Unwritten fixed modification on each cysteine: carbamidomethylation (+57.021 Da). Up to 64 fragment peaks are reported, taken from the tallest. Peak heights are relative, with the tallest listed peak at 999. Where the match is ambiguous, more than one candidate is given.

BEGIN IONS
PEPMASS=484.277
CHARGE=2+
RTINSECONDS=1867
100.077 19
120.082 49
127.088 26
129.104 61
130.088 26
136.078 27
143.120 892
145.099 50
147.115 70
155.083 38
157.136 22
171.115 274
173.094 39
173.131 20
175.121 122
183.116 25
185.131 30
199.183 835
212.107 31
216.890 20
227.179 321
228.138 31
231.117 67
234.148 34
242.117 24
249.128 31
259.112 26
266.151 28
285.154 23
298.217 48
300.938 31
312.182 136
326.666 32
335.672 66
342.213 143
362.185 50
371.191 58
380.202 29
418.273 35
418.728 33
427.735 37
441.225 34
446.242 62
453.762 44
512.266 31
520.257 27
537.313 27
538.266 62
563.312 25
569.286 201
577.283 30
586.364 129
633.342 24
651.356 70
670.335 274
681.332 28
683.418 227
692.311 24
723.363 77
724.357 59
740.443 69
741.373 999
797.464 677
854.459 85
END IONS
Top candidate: IIATGAEHR (99%)
Explained intensity: 50%; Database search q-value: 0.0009; Stretches of unproven order: none
Ion assignments: y1 175.121, y2 312.182, y3 441.225, y4 512.266, y5 569.286, y6 670.335, y6++ 335.672, y7 741.373, y7++ 371.191, y8 854.459, y8++ 427.735, b2 227.179, b3 298.217, y6-H2O++ 326.666, y7-H2O 723.363, y7-H2O++ 362.185, y8-H2O++ 418.728, a2 199.183, int(AT-CO) 145.099, int(AT-H2O) 155.083, int(IA-CO) 157.136, int(AT) 173.094, int(IA) 185.131

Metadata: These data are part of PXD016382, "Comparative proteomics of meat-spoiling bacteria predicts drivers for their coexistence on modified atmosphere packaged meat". Sample details: material: bacterial cells; medium: meat simulation medium; time: exponential growth phase. The sample was digested using trypsin. Acquisition: HCD on Q Exactive HF-X.